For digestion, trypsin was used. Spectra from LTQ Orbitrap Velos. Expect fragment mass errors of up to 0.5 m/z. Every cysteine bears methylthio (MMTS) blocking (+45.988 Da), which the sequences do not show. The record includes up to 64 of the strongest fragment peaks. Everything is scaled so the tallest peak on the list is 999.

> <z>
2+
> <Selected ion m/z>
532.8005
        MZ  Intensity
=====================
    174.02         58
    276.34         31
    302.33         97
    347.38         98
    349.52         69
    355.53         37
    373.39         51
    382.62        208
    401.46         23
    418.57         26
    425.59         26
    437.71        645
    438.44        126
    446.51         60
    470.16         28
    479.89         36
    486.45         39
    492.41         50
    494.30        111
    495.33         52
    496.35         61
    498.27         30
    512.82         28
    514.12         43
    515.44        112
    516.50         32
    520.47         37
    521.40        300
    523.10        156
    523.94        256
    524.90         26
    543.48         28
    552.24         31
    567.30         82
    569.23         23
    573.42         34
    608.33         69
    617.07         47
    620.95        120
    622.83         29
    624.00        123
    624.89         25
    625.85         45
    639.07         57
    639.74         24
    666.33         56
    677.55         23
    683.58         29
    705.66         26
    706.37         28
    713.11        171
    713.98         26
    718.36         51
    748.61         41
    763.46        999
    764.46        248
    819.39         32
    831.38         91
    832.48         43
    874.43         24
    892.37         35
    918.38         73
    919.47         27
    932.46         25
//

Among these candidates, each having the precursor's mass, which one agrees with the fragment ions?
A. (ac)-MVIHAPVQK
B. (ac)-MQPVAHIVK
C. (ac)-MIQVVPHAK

B

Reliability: firm
Peak annotations:
496.35,y4
567.30,y5
666.33,y6
763.46,y7
382.62,y7++
174.02,b1
302.33,b2
498.27,b4
569.23,b5
706.37,b6
819.39,b7
918.38,b8
874.43,y8-NH3
552.24,b5-NH3
523.94,precursor-H2O++
764.46,y7 isotope
919.47,b8 isotope